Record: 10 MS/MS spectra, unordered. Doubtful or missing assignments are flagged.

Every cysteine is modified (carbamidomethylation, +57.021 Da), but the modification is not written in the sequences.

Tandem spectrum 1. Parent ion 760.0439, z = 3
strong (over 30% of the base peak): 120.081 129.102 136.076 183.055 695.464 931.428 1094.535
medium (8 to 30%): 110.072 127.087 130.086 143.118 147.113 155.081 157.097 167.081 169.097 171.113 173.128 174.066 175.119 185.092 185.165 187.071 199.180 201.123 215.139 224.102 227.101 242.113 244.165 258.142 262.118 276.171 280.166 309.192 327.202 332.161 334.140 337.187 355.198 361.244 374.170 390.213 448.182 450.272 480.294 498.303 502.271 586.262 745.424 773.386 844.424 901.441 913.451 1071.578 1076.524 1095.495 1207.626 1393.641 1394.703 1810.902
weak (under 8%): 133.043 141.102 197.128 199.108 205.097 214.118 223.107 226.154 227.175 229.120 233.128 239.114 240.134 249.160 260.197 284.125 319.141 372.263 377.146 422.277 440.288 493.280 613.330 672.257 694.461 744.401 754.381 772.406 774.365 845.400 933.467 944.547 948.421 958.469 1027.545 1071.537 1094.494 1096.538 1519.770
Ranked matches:
#1 IGPSIGVGGFGEIYSACDHTLK | tentative, 50%
#2 IGPSIGVGGFGEIYSACDHTIK | tentative, 50%
These differ only by I and L, which have the same mass.
Interpreted peaks (top candidate): 147.113 [y1] | 260.197 [y2] | 361.244 [y3] | 498.303 [y4] | 613.330 [y5] | 931.428 [y8] | 1094.494 [y9] | 1393.641 [y12] | 171.113 [b2] | 355.198 [b4] | 1071.537 [b12] | 129.102 [y1-H2O] | 130.086 [y1-NH3] | 480.294 [y4-H2O] | 337.187 [b4-H2O] | 450.272 [b5-H2O] | 143.118 [a2] | 327.202 [a4] | 214.118 [internal GVG] | 224.102 [internal GPS-H2O] | 240.134 [internal SIG-H2O] | 242.113 [internal GPS] | 258.142 [internal SIG] | 262.118 [internal GGF] | 319.141 [internal GGFG] | 334.140 [internal FGE] | 110.072 [immonium H] | 120.081 [immonium F] | 133.043 [immonium C(cam)] | 136.076 [immonium Y]

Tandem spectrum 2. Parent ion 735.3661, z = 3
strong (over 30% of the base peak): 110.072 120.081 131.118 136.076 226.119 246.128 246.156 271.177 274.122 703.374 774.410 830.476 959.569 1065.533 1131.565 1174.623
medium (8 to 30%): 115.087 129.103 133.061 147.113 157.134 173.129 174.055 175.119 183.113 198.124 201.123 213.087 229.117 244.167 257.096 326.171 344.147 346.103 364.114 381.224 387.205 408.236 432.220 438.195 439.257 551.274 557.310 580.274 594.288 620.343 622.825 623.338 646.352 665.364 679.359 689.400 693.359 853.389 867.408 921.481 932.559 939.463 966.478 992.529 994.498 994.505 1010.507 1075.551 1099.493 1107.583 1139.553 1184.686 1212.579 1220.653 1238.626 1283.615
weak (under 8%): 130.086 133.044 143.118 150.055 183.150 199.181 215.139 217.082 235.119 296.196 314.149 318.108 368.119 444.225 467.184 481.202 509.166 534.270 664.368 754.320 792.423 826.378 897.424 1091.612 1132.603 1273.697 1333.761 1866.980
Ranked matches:
#1 ICLLDDHVVM(+15.99)AFAGLTADAR | confident, 99%
Molecular formula: C95H154N26O30S2; Calculated mass: 2203.0766 Da; Precursor error: -0.0 ppm
Interpreted peaks: 175.119 [y1] | 246.156 [y2] | 432.220 [y4] | 646.352 [y6] | 703.374 [y7] | 774.410 [y8] | 921.481 [y9] | 992.529 [y10] | 1139.553 [y11] | 1238.626 [y12] | 274.122 [b2] | 387.205 [b3] | 867.408 [b7] | 966.478 [b8] | 1065.533 [b9] | 1212.579 [b10] | 1283.615 [b11] | 1075.551 [y11-CH4SO] | 1174.623 [y12-CH4SO] | 1273.697 [y13-CH4SO] | 1866.980 [y18-CH4SO] | 246.128 [a2] | 344.147 [internal LDD] | 368.119 [internal DDH] | 481.202 [internal LDDH] | 110.072 [immonium H] | 120.081 [immonium F] | 133.044 [immonium C(cam)]

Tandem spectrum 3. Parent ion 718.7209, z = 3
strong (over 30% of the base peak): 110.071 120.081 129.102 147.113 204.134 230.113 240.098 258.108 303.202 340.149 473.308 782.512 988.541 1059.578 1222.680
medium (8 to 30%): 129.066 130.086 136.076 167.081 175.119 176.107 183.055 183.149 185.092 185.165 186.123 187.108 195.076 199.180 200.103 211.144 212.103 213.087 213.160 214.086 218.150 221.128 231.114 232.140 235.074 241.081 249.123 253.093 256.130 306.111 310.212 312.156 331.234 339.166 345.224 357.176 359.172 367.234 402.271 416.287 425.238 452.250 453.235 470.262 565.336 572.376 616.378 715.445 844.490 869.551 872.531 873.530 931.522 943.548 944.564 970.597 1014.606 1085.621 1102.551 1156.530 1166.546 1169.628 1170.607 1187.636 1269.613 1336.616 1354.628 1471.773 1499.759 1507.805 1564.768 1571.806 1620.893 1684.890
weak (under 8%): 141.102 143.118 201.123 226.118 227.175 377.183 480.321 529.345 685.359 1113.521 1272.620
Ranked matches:
#1 QEVLLTTM(+15.99)HDTSPLVGIVGK | confident, 99%
Molecular formula: C94H160N24O31S; Calculated mass: 2153.1402 Da; Precursor error: +0.3 ppm
Interpreted peaks: 147.113 [y1] | 204.134 [y2] | 303.202 [y3] | 416.287 [y4] | 473.308 [y5] | 572.376 [y6] | 782.512 [y8] | 869.551 [y9] | 970.597 [y10] | 1085.621 [y11] | 1222.680 [y12] | 685.359 [y13²⁺] | 1571.806 [y15] | 1684.890 [y16] | 258.108 [b2] | 357.176 [b3] | 470.262 [b4] | 129.102 [y1-H2O] | 130.086 [y1-NH3] | 186.123 [y2-H2O] | 187.108 [y2-NH3] | 1507.805 [y15-CH4SO] | 1620.893 [y16-CH4SO] | 240.098 [b2-H2O] | 241.081 [b2-NH3] | 339.166 [b3-H2O] | 340.149 [b3-NH3] | 452.250 [b4-H2O] | 453.235 [b4-NH3] | 565.336 [b5-H2O] | 1166.546 [b10-H2O] | 1354.628 [b12-H2O] | 1564.768 [b14-H2O] | 230.113 [a2] | 167.081 [internal SP-H2O] | 183.149 [internal PL-CO] | 185.092 [internal SP] | 185.165 [internal VL-CO] | 199.180 [internal LL-CO] | 211.144 [internal PL] | 213.160 [internal VL] | 227.175 [internal LL] | 253.093 [internal HD] | 310.212 [internal PLV] | 367.234 [internal PLVG] | 480.321 [internal PLVGI] | 110.071 [immonium H]

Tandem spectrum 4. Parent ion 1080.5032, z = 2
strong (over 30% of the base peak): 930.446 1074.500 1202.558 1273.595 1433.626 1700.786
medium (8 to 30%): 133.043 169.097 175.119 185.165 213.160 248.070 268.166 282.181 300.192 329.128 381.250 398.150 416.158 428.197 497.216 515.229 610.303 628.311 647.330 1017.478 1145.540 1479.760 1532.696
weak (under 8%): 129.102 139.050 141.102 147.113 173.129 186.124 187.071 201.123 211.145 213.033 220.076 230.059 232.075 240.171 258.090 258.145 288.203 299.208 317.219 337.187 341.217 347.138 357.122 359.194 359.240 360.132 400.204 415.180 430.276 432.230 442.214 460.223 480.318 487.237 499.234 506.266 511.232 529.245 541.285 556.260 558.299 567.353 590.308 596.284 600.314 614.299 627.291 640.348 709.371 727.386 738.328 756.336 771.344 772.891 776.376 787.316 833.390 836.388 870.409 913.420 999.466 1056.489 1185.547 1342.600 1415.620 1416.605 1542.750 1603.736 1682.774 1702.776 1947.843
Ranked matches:
#1 LVSCPAVCAGAGSPGEGCAALR | confident, 99%
Molecular formula: C87H146N28O30S3; Calculated mass: 2158.9922 Da; Precursor error: -0.2 ppm
Interpreted peaks: 175.119 [y1] | 288.203 [y2] | 359.240 [y3] | 430.276 [y4] | 590.308 [y5] | 647.330 [y6] | 776.376 [y7] | 833.390 [y8] | 930.446 [y9] | 1017.478 [y10] | 1074.500 [y11] | 1145.540 [y12] | 1202.558 [y13] | 1273.595 [y14] | 1433.626 [y15] | 1532.696 [y16] | 1603.736 [y17] | 1700.786 [y18] | 1947.843 [y20] | 213.160 [b2] | 300.192 [b3] | 460.223 [b4] | 628.311 [b6] | 727.386 [b7] | 913.420 [y9-NH3] | 999.466 [y10-H2O] | 1056.489 [y11-H2O] | 529.245 [y11-NH3²⁺] | 1415.620 [y15-H2O] | 1416.605 [y15-NH3] | 1682.774 [y18-H2O] | 282.181 [b3-H2O] | 442.214 [b4-H2O] | 610.303 [b6-H2O] | 709.371 [b7-H2O] | 185.165 [a2] | 432.230 [a4] | 600.314 [a6] | 141.102 [internal PA-CO] | 169.097 [internal PA] | 187.071 [internal GE] | 220.076 [internal SC-CO] | 230.059 [internal SC-H2O] | 232.075 [internal CA] | 248.070 [internal SC] | 258.090 [internal CP] | 268.166 [internal PAV] | 329.128 [internal CPA] | 347.138 [internal VSC] | 360.132 [internal CAGA] | 416.158 [internal SCPA] | 428.197 [internal CPAV] | 499.234 [internal PAVCA] | 133.043 [immonium C(cam)]

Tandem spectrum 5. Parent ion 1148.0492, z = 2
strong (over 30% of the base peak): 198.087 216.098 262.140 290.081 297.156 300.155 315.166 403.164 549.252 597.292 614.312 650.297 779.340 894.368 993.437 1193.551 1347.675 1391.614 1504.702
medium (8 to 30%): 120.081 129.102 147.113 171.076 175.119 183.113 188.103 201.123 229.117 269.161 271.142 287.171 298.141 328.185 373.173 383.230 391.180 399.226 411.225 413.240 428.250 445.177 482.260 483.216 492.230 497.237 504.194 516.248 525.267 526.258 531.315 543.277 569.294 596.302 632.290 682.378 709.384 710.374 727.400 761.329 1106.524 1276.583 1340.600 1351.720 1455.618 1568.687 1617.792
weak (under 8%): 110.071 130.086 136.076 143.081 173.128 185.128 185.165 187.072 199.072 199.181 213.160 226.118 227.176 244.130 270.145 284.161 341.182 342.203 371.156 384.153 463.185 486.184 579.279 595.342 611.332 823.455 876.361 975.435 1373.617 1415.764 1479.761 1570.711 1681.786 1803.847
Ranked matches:
#1 NTVLDALLDM(+15.99)SIVDETGTEDK | confident, 99%
Molecular formula: C95H159N23O40S; Calculated mass: 2294.0835 Da; Precursor error: +0.1 ppm
Interpreted peaks: 147.113 [y1] | 262.140 [y2] | 391.180 [y3] | 492.230 [y4] | 549.252 [y5] | 650.297 [y6] | 779.340 [y7] | 894.368 [y8] | 993.437 [y9] | 1106.524 [y10] | 1193.551 [y11] | 1340.600 [y12] | 1455.618 [y13] | 1568.687 [y14] | 1681.786 [y15] | 216.098 [b2] | 315.166 [b3] | 428.250 [b4] | 543.277 [b5] | 614.312 [b6] | 727.400 [b7] | 129.102 [y1-H2O] | 130.086 [y1-NH3] | 244.130 [y2-H2O] | 373.173 [y3-H2O] | 632.290 [y6-H2O] | 761.329 [y7-H2O] | 876.361 [y8-H2O] | 975.435 [y9-H2O] | 1276.583 [y12-CH4SO] | 1391.614 [y13-CH4SO] | 1504.702 [y14-CH4SO] | 1617.792 [y15-CH4SO] | 1803.847 [y17-CH4SO] | 198.087 [b2-H2O] | 199.072 [b2-NH3] | 297.156 [b3-H2O] | 298.141 [b3-NH3] | 411.225 [b4-NH3] | 525.267 [b5-H2O] | 596.302 [b6-H2O] | 709.384 [b7-H2O] | 710.374 [b7-NH3] | 823.455 [b8-NH3] | 188.103 [a2] | 287.171 [a3] | 173.128 [internal TV-CO] | 183.113 [internal TV-H2O] | 185.128 [internal AL] | 185.165 [internal VL-CO] | 187.072 [internal DA] | 199.181 [internal LL-CO] | 201.123 [internal TV] | 213.160 [internal VL] | 227.176 [internal LL] | 229.117 [internal LD] | 300.155 [internal LDA] | 328.185 [internal VLD] | 342.203 [internal LLD] | 399.226 [internal VLDA] | 413.240 [internal LDAL] | 463.185 [internal LDM(+15.99)S]

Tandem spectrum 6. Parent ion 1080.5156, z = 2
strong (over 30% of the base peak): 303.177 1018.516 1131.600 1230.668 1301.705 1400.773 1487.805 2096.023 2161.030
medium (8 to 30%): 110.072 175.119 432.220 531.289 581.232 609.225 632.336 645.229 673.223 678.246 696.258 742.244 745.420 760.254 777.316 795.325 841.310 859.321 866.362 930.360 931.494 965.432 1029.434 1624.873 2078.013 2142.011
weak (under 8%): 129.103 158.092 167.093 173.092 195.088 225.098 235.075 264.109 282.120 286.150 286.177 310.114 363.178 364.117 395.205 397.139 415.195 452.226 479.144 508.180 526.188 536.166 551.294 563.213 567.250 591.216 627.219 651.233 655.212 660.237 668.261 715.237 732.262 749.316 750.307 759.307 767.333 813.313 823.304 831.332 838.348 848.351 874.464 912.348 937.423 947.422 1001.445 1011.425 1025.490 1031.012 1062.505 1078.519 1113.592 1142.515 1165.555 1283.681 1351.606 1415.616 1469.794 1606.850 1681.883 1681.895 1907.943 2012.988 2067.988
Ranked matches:
#1 M(+15.99)SEDGHSVAVLSGELTVEQR | confident, 99%
Molecular formula: C88H146N26O35S; Calculated mass: 2159.0165 Da; Precursor error: +0.1 ppm
Interpreted peaks: 175.119 [y1] | 303.177 [y2] | 432.220 [y3] | 531.289 [y4] | 632.336 [y5] | 745.420 [y6] | 874.464 [y7] | 1018.516 [y9] | 1131.600 [y10] | 1230.668 [y11] | 1301.705 [y12] | 1400.773 [y13] | 1487.805 [y14] | 1624.873 [y15] | 1681.883 [y16] | 2012.988 [y19] | 235.075 [b2] | 364.117 [b3] | 479.144 [b4] | 536.166 [b5] | 673.223 [b6] | 760.254 [b7] | 859.321 [b8] | 930.360 [b9] | 1029.434 [b10] | 1142.515 [b11] | 1415.616 [b14] | 158.092 [y1-NH3] | 286.150 [y2-NH3] | 415.195 [y3-NH3] | 1113.592 [y10-H2O] | 1469.794 [y14-H2O] | 1606.850 [y15-H2O] | 1907.943 [y18-H2O] | 609.225 [b6-CH4SO] | 655.212 [b6-H2O] | 696.258 [b7-CH4SO] | 742.244 [b7-H2O] | 795.325 [b8-CH4SO] | 841.310 [b8-H2O] | 866.362 [b9-CH4SO] | 912.348 [b9-H2O] | 965.432 [b10-CH4SO] | 1011.425 [b10-H2O] | 1078.519 [b11-CH4SO] | 1165.555 [b12-CH4SO] | 1351.606 [b14-CH4SO] | 645.229 [a6] | 732.262 [a7] | 831.332 [a8] | 167.093 [internal GH-CO] | 195.088 [internal GH] | 225.098 [internal HS] | 264.109 [internal GHS-H2O] | 282.120 [internal GHS] | 310.114 [internal DGH] | 395.205 [internal HSVA] | 110.072 [immonium H]

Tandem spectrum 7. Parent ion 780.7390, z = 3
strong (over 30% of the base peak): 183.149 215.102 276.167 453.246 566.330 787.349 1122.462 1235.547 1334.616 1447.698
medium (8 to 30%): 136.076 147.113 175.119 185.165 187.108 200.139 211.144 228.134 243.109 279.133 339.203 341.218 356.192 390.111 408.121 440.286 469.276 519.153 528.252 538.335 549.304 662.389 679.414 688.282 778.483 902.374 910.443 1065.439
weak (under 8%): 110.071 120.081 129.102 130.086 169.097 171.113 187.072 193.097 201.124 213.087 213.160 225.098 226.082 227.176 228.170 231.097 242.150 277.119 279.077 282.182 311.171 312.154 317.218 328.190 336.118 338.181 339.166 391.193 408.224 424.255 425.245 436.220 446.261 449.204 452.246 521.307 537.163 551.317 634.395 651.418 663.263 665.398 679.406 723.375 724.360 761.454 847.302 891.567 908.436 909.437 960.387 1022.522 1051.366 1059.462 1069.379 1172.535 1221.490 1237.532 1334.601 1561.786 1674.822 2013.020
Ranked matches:
#1 VDIPLQNILVIGYDVCHDTR | confident, 99%
Molecular formula: C103H166N28O32S; Calculated mass: 2339.1944 Da; Precursor error: +0.3 ppm
Interpreted peaks: 175.119 [y1] | 276.167 [y2] | 391.193 [y3] | 528.252 [y4] | 688.282 [y5] | 787.349 [y6] | 902.374 [y7] | 1065.439 [y8] | 1122.462 [y9] | 1235.547 [y10] | 1334.616 [y11] | 1447.698 [y12] | 1674.822 [y14] | 2013.020 [y17] | 215.102 [b2] | 328.190 [b3] | 187.108 [a2] | 171.113 [internal IG] | 183.149 [internal IP-CO] | 185.165 [internal LV-CO] | 200.139 [internal NI-CO] | 211.144 [internal IP] | 213.160 [internal LV] | 227.176 [internal IL] | 228.134 [internal NI] | 242.150 [internal LQ] | 243.109 [internal QN] | 336.118 [internal GYD] | 339.203 [internal PLQ] | 341.218 [internal NIL] | 356.192 [internal LQN] | 440.286 [internal NILV] | 449.204 [internal IGYD] | 453.246 [internal PLQN] | 469.276 [internal LQNI] | 566.330 [internal PLQNI] | 679.414 [internal PLQNIL] | 110.071 [immonium H] | 136.076 [immonium Y]

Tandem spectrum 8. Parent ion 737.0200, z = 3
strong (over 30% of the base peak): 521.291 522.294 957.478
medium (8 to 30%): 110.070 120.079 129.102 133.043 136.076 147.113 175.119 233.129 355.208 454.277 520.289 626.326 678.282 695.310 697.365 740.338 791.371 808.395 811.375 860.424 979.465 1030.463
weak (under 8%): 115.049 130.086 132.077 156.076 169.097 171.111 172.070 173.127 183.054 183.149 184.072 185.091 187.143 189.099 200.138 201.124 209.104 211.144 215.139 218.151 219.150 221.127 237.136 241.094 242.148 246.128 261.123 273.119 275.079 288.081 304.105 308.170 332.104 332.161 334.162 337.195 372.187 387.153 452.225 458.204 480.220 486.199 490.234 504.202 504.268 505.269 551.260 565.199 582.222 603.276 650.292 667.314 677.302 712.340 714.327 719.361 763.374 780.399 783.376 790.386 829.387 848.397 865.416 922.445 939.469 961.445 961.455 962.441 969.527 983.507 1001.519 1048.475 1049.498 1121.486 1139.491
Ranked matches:
#1 QSHDNLLGGGCLPYAGDVHAK | confident, 99%
Molecular formula: C94H145N29O31S; Calculated mass: 2208.0382 Da; Precursor error: -0.0 ppm
Interpreted peaks: 147.113 [y1] | 218.151 [y2] | 355.208 [y3] | 454.277 [y4] | 626.326 [y6] | 697.365 [y7] | 860.424 [y8] | 957.478 [y9] | 582.222 [b5] | 695.310 [b6] | 808.395 [b7] | 865.416 [b8] | 922.445 [b9] | 979.465 [b10] | 490.234 [b10²⁺] | 1139.491 [b11] | 129.102 [y1-H2O] | 130.086 [y1-NH3] | 200.138 [y2-H2O] | 201.124 [y2-NH3] | 939.469 [y9-H2O] | 565.199 [b5-NH3] | 677.302 [b6-H2O] | 678.282 [b6-NH3] | 790.386 [b7-H2O] | 791.371 [b7-NH3] | 848.397 [b8-NH3] | 961.445 [b10-H2O] | 962.441 [b10-NH3] | 1121.486 [b11-H2O] | 667.314 [a6] | 780.399 [a7] | 115.049 [internal GG] | 171.111 [internal LG] | 172.070 [internal GGG] | 183.149 [internal LP-CO] | 209.104 [internal HA] | 211.144 [internal LP] | 233.129 [internal PY-CO] | 237.136 [internal VH] | 261.123 [internal PY] | 275.079 [internal GGC] | 308.170 [internal VHA] | 332.104 [internal GGGC] | 332.161 [internal PYA] | 480.220 [internal HDNL] | 603.276 [internal PYAGDV] | 110.070 [immonium H] | 133.043 [immonium C(cam)] | 136.076 [immonium Y]

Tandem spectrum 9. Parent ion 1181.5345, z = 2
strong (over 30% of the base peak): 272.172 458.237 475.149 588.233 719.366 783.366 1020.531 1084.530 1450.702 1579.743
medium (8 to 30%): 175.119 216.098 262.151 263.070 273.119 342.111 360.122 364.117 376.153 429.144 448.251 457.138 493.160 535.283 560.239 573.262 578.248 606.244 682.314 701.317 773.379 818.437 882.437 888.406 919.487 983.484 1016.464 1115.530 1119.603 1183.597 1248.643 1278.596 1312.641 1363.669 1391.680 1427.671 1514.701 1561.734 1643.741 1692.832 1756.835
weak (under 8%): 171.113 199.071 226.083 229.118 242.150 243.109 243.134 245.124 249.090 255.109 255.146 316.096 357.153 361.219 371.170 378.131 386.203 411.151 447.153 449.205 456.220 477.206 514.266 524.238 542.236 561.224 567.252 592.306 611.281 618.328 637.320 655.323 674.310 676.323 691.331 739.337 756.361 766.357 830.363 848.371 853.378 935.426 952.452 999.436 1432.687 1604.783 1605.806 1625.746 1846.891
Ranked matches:
#1 ETM(+15.99)DLLESDEVTTVTM(+15.99)SSVSR | confident, 99%
Molecular formula: C94H160N24O42S2; Calculated mass: 2361.0563 Da; Precursor error: -0.8 ppm
Interpreted peaks: 175.119 [y1] | 262.151 [y2] | 361.219 [y3] | 448.251 [y4] | 535.283 [y5] | 682.314 [y6] | 783.366 [y7] | 882.437 [y8] | 983.484 [y9] | 1084.530 [y10] | 1183.597 [y11] | 592.306 [y11²⁺] | 1312.641 [y12] | 1427.671 [y13] | 1514.701 [y14] | 1643.741 [y15] | 1756.835 [y16] | 378.131 [b3] | 493.160 [b4] | 606.244 [b5] | 848.371 [b7] | 245.124 [y2-NH3] | 719.366 [y7-CH4SO] | 818.437 [y8-CH4SO] | 919.487 [y9-CH4SO] | 1020.531 [y10-CH4SO] | 1119.603 [y11-CH4SO] | 1248.643 [y12-CH4SO] | 1363.669 [y13-CH4SO] | 1450.702 [y14-CH4SO] | 1579.743 [y15-CH4SO] | 1692.832 [y16-CH4SO] | 360.122 [b3-H2O] | 475.149 [b4-H2O] | 588.233 [b5-H2O] | 701.317 [b6-H2O] | 830.363 [b7-H2O] | 578.248 [a5] | 364.117 [internal TM(+15.99)D] | 376.153 [internal M(+15.99)DL] | 449.205 [internal TVTM(+15.99)]

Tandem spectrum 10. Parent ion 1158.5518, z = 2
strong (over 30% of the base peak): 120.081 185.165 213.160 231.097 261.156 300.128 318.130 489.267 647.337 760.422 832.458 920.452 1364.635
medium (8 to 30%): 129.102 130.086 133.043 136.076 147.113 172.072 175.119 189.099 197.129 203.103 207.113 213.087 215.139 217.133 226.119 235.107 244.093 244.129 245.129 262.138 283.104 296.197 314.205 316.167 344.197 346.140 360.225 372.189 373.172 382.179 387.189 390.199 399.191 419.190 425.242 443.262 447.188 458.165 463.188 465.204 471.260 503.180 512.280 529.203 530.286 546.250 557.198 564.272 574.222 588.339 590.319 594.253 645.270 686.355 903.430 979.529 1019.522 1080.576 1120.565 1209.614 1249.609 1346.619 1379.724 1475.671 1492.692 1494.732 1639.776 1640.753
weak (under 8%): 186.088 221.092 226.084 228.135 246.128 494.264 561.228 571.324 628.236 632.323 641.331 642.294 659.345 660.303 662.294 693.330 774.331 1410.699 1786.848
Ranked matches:
#1 VITESFFQDETVCIGTEVNK | confident, 99%
Molecular formula: C101H158N24O36S; Calculated mass: 2315.0991 Da; Precursor error: -4.4 ppm
Interpreted peaks: 147.113 [y1] | 261.156 [y2] | 360.225 [y3] | 489.267 [y4] | 590.319 [y5] | 647.337 [y6] | 760.422 [y7] | 920.452 [y8] | 1019.522 [y9] | 1120.565 [y10] | 1249.609 [y11] | 1364.635 [y12] | 1492.692 [y13] | 1639.776 [y14] | 1786.848 [y15] | 213.160 [b2] | 314.205 [b3] | 530.286 [b5] | 129.102 [y1-H2O] | 130.086 [y1-NH3] | 244.129 [y2-NH3] | 471.260 [y4-H2O] | 903.430 [y8-NH3] | 1346.619 [y12-H2O] | 1475.671 [y13-NH3] | 296.197 [b3-H2O] | 425.242 [b4-H2O] | 659.345 [b6-H2O] | 185.165 [a2] | 197.129 [internal IT-H2O] | 203.103 [internal TE-CO] | 207.113 [internal SF-CO] | 213.087 [internal TE-H2O] | 215.139 [internal IT] | 231.097 [internal TE] | 235.107 [internal SF] | 244.093 [internal QD] | 318.130 [internal TES] | 382.179 [internal SFF] | 387.189 [internal GTEV] | 120.081 [immonium F] | 133.043 [immonium C(cam)]

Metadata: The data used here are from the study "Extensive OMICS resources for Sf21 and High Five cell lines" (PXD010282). Species in the dataset: Spodoptera frugiperda and Trichoplusia ni. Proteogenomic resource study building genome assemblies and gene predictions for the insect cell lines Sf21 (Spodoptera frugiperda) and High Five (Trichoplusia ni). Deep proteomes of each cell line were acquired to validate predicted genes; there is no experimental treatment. Peptides were produced with trypsin as the protease. Where isotope peaks gave a fragment's charge, it was converted to its singly charged m/z.